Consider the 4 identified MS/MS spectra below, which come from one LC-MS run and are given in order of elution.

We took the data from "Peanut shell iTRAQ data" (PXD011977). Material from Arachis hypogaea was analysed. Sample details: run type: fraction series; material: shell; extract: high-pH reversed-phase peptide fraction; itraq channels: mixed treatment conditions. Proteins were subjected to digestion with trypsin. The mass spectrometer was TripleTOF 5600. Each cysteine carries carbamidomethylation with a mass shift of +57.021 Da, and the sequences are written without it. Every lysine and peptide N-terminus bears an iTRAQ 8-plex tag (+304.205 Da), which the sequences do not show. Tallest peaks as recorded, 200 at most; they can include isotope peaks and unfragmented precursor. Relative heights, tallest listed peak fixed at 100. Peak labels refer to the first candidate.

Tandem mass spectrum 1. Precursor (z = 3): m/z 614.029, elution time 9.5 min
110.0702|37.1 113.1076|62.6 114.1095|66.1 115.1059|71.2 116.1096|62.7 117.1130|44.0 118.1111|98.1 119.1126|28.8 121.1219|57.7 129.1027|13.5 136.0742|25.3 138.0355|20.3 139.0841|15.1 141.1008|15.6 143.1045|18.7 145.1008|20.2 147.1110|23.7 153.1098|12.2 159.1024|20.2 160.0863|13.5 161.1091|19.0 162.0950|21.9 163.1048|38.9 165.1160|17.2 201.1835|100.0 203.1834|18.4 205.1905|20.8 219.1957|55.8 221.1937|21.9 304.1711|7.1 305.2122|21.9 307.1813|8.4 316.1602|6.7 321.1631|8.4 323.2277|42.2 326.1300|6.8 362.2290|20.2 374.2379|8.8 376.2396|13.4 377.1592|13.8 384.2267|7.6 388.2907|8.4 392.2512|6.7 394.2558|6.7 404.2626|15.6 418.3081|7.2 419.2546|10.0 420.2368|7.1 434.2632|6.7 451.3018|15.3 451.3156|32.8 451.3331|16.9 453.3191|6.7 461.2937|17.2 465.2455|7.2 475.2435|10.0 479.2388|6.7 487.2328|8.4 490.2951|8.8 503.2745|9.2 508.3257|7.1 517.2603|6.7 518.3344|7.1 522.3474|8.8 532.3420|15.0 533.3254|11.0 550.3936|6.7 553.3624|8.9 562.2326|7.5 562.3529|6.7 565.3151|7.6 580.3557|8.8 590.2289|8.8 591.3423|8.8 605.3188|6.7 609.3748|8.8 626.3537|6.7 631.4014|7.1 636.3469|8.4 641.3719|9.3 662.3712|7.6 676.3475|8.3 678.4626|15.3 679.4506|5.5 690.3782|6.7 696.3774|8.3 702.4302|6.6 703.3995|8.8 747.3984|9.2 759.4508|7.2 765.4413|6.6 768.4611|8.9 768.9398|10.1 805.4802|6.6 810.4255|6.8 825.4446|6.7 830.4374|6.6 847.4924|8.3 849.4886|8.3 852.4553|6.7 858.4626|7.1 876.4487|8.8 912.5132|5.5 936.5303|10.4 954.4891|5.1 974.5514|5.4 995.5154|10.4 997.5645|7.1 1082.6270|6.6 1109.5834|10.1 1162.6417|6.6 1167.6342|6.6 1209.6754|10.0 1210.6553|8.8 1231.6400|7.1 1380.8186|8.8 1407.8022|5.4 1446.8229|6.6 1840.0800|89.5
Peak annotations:
ion	m/z
y(1)	451.3156
y(3)	678.4626
y(5)	936.5303
y(8)	1209.6754
y(10) 2+	690.3782
b(1)	362.2290
b(2)	461.2937
b(3)	532.3420
b(4)	631.4014
b(6)	805.4802
tag ion	305.2122
reporter	113.1076
reporter	114.1095
reporter	115.1059
reporter	116.1096
reporter	117.1130
reporter	118.1111
reporter	119.1126
reporter	121.1219
Best match: GVAVSSVEEARK [90%]

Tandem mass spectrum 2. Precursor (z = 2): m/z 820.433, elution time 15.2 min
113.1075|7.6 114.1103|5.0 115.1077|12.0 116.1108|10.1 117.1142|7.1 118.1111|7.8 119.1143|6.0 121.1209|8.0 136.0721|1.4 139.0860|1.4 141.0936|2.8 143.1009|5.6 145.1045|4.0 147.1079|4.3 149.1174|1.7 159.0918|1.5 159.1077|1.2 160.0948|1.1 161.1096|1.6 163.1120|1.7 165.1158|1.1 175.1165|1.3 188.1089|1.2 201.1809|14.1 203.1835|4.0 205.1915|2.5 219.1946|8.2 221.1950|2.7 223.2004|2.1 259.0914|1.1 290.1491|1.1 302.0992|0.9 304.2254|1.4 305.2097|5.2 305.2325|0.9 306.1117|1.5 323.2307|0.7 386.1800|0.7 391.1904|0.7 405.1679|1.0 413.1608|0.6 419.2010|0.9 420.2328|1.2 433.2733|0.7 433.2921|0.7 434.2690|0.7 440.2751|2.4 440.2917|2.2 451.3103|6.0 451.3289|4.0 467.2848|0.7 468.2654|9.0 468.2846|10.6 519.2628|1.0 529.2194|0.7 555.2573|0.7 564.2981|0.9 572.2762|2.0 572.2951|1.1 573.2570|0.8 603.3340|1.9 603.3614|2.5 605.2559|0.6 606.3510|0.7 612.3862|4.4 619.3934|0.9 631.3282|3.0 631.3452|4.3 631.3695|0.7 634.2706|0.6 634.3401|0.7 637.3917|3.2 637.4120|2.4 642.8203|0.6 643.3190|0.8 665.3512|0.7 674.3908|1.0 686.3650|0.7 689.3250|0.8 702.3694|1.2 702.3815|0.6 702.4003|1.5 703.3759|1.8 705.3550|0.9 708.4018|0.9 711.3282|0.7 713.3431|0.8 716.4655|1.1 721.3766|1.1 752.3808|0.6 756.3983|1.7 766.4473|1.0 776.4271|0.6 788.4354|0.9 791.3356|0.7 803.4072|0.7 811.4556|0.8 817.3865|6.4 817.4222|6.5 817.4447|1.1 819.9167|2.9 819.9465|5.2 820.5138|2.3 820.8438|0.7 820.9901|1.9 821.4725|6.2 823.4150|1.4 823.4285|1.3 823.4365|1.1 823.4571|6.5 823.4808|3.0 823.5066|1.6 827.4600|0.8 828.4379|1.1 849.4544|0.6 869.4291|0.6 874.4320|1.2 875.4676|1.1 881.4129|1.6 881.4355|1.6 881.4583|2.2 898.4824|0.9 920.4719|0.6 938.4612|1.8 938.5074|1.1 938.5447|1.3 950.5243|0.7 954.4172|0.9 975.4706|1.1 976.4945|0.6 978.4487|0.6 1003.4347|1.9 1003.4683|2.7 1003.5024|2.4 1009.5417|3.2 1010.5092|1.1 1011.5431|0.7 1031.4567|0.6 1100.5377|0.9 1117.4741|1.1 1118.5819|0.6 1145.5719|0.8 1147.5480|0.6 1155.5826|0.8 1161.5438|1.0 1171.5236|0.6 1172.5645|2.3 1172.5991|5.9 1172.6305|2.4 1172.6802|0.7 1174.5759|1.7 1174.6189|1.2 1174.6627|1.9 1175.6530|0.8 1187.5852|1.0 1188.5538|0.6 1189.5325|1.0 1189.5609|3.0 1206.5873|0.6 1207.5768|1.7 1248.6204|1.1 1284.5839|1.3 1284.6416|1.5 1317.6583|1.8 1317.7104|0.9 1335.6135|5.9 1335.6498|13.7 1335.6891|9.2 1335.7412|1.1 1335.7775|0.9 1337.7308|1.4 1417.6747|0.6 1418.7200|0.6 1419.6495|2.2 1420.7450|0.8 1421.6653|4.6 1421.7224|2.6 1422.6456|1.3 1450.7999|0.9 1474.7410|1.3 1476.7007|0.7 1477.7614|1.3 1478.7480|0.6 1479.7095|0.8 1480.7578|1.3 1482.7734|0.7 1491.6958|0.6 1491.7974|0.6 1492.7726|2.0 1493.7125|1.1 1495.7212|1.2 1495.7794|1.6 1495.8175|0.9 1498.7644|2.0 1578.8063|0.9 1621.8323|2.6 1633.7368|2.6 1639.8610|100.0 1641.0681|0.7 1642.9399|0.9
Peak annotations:
ion	m/z
y(1)	451.3103
y(2)	637.3917
y(3)	766.4473
y(4)	823.4571
y(5)	938.5074
y(6)	1009.5417
y(7)	1172.5991
b(1)	468.2846
b(2)	631.3452
b(3)	702.3694
b(4)	817.4222
b(5)	874.4320
b(6)	1003.4683
b(7)	1189.5609
y(2)-H2O	619.3934
y(5)-H2O	920.4719
y(7)-NH3	1155.5826
b(7)-H2O	1171.5236
a(1)	440.2751
a(2)	603.3340
a(3)	674.3908
p	1639.8610
Imm-W	159.0918
reporter	113.1075
reporter	114.1103
reporter	115.1077
reporter	116.1108
reporter	117.1142
reporter	118.1111
reporter	119.1143
reporter	121.1209
Best match: YYADGEWK [90%]

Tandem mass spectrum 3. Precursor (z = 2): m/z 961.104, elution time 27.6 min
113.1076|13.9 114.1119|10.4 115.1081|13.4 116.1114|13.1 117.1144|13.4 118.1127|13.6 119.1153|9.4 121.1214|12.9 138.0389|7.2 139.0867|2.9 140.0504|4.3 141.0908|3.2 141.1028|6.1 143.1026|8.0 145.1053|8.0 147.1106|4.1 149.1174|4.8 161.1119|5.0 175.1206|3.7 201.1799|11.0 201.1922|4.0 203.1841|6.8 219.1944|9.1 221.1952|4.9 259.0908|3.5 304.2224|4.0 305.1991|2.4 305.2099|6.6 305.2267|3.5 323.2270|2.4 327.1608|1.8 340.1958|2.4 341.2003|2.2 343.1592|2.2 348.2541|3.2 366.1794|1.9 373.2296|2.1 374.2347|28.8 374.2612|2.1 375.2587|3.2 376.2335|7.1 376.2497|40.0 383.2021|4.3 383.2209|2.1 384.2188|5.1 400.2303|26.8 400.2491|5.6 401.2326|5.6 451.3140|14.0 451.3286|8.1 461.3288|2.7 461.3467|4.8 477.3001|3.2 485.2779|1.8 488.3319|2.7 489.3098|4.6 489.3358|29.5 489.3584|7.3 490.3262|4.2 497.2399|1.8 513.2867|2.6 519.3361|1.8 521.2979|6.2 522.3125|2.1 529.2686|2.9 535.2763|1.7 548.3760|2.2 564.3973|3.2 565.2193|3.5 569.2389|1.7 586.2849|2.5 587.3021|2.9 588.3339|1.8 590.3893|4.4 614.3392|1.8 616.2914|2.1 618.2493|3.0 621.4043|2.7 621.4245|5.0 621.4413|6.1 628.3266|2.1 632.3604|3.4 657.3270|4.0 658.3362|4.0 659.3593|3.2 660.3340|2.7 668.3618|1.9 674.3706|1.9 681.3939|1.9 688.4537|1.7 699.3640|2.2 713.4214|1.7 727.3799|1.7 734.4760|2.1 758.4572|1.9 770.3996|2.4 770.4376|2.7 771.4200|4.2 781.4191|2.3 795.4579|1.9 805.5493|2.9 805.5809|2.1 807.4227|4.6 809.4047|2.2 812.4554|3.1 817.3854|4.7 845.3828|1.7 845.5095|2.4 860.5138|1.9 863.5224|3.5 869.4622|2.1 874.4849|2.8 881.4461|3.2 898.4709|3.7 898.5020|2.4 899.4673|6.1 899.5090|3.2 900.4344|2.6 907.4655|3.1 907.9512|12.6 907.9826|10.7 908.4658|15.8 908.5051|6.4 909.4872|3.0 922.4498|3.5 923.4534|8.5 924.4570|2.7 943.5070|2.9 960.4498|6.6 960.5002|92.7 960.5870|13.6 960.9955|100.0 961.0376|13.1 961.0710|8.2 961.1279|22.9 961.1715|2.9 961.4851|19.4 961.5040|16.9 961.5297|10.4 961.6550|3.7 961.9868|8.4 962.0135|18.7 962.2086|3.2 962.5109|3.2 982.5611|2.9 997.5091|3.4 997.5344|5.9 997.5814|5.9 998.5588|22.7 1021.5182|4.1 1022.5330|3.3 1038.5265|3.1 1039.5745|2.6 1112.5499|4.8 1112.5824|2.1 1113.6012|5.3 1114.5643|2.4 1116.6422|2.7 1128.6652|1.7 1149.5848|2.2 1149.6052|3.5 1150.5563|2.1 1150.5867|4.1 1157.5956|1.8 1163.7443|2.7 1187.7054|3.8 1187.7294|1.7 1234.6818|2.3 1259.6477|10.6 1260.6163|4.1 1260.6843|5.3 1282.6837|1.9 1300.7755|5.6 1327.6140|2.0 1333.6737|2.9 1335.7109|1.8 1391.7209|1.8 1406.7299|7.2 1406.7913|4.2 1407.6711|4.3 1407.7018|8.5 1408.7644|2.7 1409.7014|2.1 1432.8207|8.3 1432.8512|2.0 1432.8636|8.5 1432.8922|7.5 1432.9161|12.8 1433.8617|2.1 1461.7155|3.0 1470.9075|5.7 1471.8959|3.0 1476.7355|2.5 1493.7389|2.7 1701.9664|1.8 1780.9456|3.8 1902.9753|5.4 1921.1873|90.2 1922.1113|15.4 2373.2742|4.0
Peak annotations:
ion	m/z
y(1)	451.3140
y(2)	564.3973
y(3)	621.4245
y(5)	805.5493
y(9)	1163.7443
y(12)	1432.8636
b(1)	376.2497
b(2)	489.3358
b(5)	758.4572
b(9)	1116.6422
b(10)	1187.7054
b(11)	1300.7755
b(13)	1470.9075
a(1)	348.2541
a(2)	461.3467
p	1921.1873
reporter	113.1076
reporter	114.1119
reporter	115.1081
reporter	116.1114
reporter	117.1144
reporter	118.1127
reporter	119.1153
reporter	121.1214
y(12) iso1	1433.8617
Best match: AIPTAGSTLALGIK [99%]

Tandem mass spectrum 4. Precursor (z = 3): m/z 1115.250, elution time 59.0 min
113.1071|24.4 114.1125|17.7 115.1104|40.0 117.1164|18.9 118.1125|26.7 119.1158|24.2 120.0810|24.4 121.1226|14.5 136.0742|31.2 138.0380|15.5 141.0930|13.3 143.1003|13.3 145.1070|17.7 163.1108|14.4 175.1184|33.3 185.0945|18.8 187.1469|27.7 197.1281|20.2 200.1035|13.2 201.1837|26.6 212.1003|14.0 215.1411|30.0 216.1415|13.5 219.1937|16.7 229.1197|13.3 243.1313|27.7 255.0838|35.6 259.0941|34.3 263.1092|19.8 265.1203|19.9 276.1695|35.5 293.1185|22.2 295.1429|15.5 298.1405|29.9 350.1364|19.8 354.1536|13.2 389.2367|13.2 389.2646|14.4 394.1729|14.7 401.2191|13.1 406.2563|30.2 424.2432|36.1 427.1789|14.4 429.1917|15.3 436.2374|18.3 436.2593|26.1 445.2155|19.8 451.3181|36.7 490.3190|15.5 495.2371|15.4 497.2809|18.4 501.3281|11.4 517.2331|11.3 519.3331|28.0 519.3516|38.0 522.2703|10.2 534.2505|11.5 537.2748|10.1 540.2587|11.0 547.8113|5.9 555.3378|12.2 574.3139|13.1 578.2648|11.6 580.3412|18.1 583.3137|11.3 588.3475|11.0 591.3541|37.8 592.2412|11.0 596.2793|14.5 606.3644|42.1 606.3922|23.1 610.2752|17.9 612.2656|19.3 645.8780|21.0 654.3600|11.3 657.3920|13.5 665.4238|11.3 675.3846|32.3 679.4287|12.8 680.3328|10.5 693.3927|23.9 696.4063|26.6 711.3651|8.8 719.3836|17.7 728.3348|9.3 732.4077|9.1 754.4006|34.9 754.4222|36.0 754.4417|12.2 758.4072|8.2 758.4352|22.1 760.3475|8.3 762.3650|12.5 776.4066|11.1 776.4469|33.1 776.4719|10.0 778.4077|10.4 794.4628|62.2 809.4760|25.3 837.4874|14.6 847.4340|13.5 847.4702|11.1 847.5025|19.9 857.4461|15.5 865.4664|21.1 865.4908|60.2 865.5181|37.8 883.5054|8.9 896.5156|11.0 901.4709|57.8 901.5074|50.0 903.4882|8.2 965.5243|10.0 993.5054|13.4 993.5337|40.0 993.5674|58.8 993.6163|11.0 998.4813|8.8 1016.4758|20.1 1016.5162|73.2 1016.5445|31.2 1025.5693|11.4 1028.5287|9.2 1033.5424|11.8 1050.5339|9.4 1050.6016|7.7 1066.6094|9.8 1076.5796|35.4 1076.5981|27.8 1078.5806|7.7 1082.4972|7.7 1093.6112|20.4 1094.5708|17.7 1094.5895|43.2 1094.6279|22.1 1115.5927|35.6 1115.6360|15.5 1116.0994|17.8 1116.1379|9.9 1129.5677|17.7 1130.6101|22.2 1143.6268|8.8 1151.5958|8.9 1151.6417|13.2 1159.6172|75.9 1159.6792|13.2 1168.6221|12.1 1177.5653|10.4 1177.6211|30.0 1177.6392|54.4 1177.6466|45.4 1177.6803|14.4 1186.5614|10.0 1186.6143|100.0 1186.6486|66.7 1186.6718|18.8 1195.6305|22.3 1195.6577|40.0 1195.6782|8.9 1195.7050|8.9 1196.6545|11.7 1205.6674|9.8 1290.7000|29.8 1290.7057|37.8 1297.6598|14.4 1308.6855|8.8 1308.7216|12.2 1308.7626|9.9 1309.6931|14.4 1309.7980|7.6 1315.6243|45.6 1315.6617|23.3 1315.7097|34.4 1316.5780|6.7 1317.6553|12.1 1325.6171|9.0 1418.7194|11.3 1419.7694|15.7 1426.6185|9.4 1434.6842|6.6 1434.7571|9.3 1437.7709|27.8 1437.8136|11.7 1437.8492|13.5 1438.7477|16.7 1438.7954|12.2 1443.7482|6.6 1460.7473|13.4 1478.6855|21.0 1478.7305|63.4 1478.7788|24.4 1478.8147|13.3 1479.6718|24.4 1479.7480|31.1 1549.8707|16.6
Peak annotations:
ion	m/z
y(1)	175.1184
y(2)	276.1695
y(5)	591.3541
y(6)	754.4006
y(7)	901.4709
y(8)	1016.5162
y(9)	1129.5677
y(10)	1186.6143
y(11)	1315.6617
y(12)	1478.7305
b(1)	406.2563
b(2)	519.3516
b(3)	606.3644
b(5)	794.4628
b(6)	865.4908
b(7)	993.5674
b(8)	1094.5895
b(9)	1195.6577
b(10)	1308.7216
b(11)	1437.7709
y(5)-NH3	574.3139
y(8)-H2O	998.4813
y(10)-H2O	1168.6221
y(11)-H2O	1297.6598
y(23)-NH3 2+	1317.6553
y(26)-H2O 2+	1460.7473
b(2)-H2O	501.3281
b(4)-H2O	675.3846
b(5)-H2O	776.4469
b(6)-H2O	847.4702
b(8)-H2O	1076.5981
b(9)-H2O	1177.6392
b(10)-H2O	1290.7057
b(11)-H2O	1419.7694
a(8)	1066.6094
YEG internal	350.1364
Imm-Y	136.0742
reporter	113.1071
reporter	114.1125
reporter	115.1104
reporter	117.1164
reporter	118.1125
reporter	119.1158
reporter	121.1226
b(9) iso1	1196.6545
Best match: TLSSTAQTTIEIDSLYEGIDFYTTITR [99%]